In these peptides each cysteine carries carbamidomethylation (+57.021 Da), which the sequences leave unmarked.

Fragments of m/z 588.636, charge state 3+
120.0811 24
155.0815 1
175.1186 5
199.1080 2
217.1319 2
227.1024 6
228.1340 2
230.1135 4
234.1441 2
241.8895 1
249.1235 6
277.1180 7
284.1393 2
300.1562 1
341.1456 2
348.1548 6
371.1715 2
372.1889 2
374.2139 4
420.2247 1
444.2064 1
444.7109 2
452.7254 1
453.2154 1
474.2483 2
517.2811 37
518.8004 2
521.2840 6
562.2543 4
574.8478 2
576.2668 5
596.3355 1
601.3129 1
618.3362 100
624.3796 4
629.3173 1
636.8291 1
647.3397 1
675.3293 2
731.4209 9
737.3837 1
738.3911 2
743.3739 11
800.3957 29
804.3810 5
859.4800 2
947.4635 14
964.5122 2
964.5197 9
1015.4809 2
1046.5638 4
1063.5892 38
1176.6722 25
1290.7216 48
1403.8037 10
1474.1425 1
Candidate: FEAIDVETQIPFAQR (prob. 99%)
Modified residues: none | Elemental formula: C80H122N20O25 | Share of listed intensity explained: 40% | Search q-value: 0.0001 | Observed mass: 1762.886 Da
Marked peaks: 175.1186: y1, 374.2139: y3, 521.2840: y4, 618.3362: y5, 731.4209: y6, 859.4800: y7, 277.1180: b2, 348.1548: b3, 576.2668: b5, 675.3293: b6, 804.3810: b7, 601.3129: y5-17, 1015.4809: b9-18, 249.1235: a2, 647.3397: a6, 230.1135: int TQ, 300.1562: int AID, 120.0811: F immonium

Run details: Organisms in this study: Spodoptera frugiperda and Trichoplusia ni. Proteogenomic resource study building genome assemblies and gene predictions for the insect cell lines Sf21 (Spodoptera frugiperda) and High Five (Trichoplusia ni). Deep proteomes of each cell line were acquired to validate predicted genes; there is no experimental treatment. Recorded for this sample: strain: High Five; material: cells; extract: tryptic peptides, high pH reversed-phase prefractionated; method: MaxQuant Andromeda peak list, HCD FTMS. Proteins were subjected to digestion with trypsin. Where isotope peaks gave a fragment's charge, it was converted to its singly charged m/z.